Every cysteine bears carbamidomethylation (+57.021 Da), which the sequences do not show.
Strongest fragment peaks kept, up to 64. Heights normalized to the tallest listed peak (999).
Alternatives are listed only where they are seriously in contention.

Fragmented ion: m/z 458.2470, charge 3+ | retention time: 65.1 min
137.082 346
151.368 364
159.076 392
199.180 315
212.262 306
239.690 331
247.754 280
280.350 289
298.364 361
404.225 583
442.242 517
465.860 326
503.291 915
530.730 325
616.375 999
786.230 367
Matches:
- MNSEPVVIVSAAR 90%
Mods: none
Share of listed intensity explained: 36%
Backbone bonds with an ion: 3 of 12
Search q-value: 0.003
Protein's organism: Sparus aurata
Residues the ladder does not order: M1-V7, S10-R13
Fragment annotation:
y6+	616.375
y5+	503.291
y4+	404.225

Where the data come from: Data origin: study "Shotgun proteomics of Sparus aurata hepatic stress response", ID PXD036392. Species: Sparus aurata. Recorded for this sample: material: liver; trial: overcrowding; time: 54 days. enzyme=trypsin. Instrument used: Q Exactive.